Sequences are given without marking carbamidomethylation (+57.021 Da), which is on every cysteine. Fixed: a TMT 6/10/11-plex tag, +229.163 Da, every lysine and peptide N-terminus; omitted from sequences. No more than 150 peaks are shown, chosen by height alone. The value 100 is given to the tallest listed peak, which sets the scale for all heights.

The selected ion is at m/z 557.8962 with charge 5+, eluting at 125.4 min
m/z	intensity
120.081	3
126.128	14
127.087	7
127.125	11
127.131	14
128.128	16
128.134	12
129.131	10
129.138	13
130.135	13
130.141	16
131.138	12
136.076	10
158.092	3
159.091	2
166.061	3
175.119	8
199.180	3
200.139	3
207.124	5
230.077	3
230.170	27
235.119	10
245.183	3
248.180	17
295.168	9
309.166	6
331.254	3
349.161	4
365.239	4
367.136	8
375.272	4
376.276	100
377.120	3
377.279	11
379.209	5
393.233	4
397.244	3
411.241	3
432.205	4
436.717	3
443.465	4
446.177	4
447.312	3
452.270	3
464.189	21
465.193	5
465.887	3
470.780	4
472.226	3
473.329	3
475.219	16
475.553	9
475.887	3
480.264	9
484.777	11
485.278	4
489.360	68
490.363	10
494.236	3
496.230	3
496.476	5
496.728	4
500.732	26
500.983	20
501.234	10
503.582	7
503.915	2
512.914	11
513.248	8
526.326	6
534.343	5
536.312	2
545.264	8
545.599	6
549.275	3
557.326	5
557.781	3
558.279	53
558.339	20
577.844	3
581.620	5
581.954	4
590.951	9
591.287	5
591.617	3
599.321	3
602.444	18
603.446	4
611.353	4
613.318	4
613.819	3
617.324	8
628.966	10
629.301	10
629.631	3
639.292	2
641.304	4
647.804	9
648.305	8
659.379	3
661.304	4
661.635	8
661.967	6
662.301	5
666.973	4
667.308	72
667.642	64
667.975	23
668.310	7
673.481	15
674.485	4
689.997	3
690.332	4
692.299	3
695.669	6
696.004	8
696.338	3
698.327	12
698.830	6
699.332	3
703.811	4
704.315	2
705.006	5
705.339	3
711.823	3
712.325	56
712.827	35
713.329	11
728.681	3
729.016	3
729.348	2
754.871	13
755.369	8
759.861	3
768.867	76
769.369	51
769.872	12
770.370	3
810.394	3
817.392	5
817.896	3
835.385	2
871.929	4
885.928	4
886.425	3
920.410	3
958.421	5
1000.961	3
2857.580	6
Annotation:
376.276	y1 +K
489.360	y2 +L
245.183	y2++
602.444	y3 +L
673.481	y4 +A
393.233	b1 +Y
480.264	b2 +S
617.324	b3 +H
309.166	b3++
647.804	b8++
432.205	b8+++
712.325	b9++ +E
475.219	b9+++
768.867	b10++ +I
512.914	b10+++
817.392	b11++ +P
545.264	b11+++
885.928	b12++ +H
590.951	b12+++
628.966	b13+++ +N
667.308	b14+++ +D
705.006	b15+++ +I
728.681	b16+++ +A
639.292	b8-NH3++
703.811	b9-NH3++
759.861	b10-H2O++
365.239	a1
452.270	a2
207.124	PH-CO internal
230.077	ND internal
235.119	PH internal
349.161	PHN internal
367.136	HND internal
464.189	PHND internal
648.305	PHNDIA internal
136.076	immonium Y
230.170	intact tag
126.128	tag reporter
127.125	tag reporter
127.131	tag reporter
128.128	tag reporter
128.134	tag reporter
129.131	tag reporter
129.138	tag reporter
130.135	tag reporter
130.141	tag reporter
131.138	tag reporter
377.279	y1 isotope
465.193	PHND internal isotope
475.553	b9+++ isotope
475.887	b9+++ 2nd isotope
490.363	y2 isotope
513.248	b10+++ isotope
545.599	b11+++ isotope
591.287	b12+++ isotope
591.617	b12+++ 2nd isotope
603.446	y3 isotope
629.301	b13+++ isotope
629.631	b13+++ 2nd isotope
667.642	b14+++ isotope
667.975	b14+++ 2nd isotope
668.310	b14+++ 3rd isotope
674.485	y4 isotope
704.315	b9-NH3++ isotope
705.339	b15+++ isotope
712.827	b9++ isotope
713.329	b9++ 2nd isotope
729.016	b16+++ isotope
729.348	b16+++ 2nd isotope
769.369	b10++ isotope
769.872	b10++ 2nd isotope
770.370	b10++ 3rd isotope
817.896	b11++ isotope
886.425	b12++ isotope
Match: YSHYNERDEIPHNDIALLK (90%)
Modified residues: only the fixed ones
Precursor error: -5.5 ppm
Explained intensity: 70%
From protein: Factor VII-activating protease (HABP2, Q14520)
Organism: Homo sapiens
Order not shown by the fragments: Y4-D8

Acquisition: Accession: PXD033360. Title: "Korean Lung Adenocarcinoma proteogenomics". The sample was sourced from Homo sapiens. Conditions of this sample: material: lung tissue; clinical group: never-smoker lung adenocarcinoma without EGFR or ALK alteration; extract: tryptic peptides, high-pH reversed-phase fraction, global proteome; fraction: 10. Protease used: trypsin. The fragmentation method was HCD, and the measurements were made on Q Exactive.